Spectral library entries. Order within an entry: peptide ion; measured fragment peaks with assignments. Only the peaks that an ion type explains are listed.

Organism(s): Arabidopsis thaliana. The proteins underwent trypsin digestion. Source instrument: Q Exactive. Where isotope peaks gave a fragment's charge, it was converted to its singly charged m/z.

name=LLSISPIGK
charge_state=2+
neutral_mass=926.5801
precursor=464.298
129.102|5 <y1-H2O>
147.113|2 <y1>
173.128|4 <internal LS-CO>
183.149|8 <internal PI-CO>
199.180|61 <a2>
201.122|2 <internal LS>
204.134|9 <y2>
211.143|2 <internal PI>
227.175|16 <b2>
296.196|2 <b3-H2O>
314.206|1 <b3>
342.205|3 <y7-H2O++>
385.208|2 <internal SISP>
396.260|4 <y4-H2O>
414.270|37 <y4>
501.302|27 <y5>
614.385|10 <y6>
701.418|100 <y7>
796.489|2 <y8-H2O>
814.498|7 <y8>
Est. probability: 0.99

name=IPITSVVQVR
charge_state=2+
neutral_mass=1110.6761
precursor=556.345
175.118|2 <y1>
183.149|17 <a2>
211.143|17 <b2>
312.190|2 <internal PIT>
425.272|2 <b4>
490.796|6 <y9-H2O++>
501.311|8 <y4>
600.380|6 <y5>
687.414|23 <y6>
788.459|100 <y7>
901.543|42 <y8>
998.596|47 <y9>
1111.675|12 <prec>
Est. probability: 0.99